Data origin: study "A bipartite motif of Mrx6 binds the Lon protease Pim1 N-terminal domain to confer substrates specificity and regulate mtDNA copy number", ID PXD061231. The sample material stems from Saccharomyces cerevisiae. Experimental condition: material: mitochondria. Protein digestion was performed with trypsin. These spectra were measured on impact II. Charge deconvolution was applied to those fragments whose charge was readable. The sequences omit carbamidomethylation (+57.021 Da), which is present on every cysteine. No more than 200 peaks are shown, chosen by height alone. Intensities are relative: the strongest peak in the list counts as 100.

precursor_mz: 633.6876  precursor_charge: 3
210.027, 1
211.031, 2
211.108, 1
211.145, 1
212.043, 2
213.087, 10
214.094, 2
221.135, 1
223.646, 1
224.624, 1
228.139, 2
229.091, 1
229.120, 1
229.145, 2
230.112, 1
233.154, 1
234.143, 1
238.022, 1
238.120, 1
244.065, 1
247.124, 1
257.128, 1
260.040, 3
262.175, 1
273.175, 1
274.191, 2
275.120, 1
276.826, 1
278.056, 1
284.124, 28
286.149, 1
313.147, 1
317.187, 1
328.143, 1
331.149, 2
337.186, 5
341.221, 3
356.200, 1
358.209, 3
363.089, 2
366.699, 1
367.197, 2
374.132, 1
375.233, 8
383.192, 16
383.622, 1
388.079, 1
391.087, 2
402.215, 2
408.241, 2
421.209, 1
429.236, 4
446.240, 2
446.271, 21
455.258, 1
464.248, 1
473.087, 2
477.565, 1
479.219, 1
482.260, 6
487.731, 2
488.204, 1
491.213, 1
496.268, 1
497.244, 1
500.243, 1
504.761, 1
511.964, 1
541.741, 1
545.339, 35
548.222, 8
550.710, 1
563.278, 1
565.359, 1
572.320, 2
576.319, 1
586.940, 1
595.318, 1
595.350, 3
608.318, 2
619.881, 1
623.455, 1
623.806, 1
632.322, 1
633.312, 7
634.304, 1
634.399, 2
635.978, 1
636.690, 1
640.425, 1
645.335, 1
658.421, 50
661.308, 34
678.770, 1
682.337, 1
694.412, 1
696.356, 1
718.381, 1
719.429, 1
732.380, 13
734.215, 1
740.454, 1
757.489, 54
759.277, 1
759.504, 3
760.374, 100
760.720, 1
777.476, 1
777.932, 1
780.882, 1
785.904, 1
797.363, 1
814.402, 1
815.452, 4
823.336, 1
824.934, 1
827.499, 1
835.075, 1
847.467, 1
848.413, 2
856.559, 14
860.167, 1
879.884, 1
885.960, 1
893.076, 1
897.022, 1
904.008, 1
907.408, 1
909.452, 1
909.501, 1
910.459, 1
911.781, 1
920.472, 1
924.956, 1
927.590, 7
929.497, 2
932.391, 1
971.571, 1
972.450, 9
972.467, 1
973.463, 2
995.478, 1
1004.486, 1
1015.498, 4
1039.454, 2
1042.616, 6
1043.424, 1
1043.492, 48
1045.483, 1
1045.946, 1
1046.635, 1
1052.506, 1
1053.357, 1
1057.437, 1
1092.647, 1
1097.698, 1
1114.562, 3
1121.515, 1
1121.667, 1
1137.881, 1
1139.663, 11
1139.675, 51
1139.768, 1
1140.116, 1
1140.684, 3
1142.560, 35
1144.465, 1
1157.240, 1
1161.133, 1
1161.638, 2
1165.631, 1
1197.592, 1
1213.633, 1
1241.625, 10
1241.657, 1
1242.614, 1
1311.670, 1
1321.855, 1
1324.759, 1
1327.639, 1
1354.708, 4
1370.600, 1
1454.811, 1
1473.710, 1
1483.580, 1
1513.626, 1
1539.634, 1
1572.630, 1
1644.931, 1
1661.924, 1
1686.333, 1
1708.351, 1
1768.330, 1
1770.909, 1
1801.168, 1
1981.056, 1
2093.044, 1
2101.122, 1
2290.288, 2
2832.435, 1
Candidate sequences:
* CRSSGLVPDAVVLVATVR (confidence 99%)
Modified residues: only the fixed ones; Chemical formula: C81H143N25O25S; Mass error: +0.1 ppm; Explained intensity: 74%; Backbone bonds with an ion: 12 of 17; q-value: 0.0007; Precursor neutral mass: 1898.041 Da
Ion assignments: 213.09 internal-PD | 273.18 y5²⁺ | 274.19 y2 | 284.12 internal-PDA | 358.21 y3-NH3 | 375.23 y3 | 383.19 internal-VPDA | 446.27 y4 | 482.26 internal-PDAVV | 545.34 y5 | 548.22 b5 | 619.88 y12²⁺ | 633.31 a6 | 658.42 y6 | 661.31 b6 | 718.38 b14-H2O²⁺ | 732.38 a7 | 757.49 y7 | 760.37 b7 | 856.56 y8 | 927.59 y9 | 972.45 b9 | 1015.50 a10 | 1042.62 y10 | 1043.49 b10 | 1114.56 a11 | 1121.67 y11-H2O | 1139.68 y11 | 1140.68 y11 iso1 | 1142.56 b11 | 1213.63 a12 | 1241.63 b12 | 1354.71 b13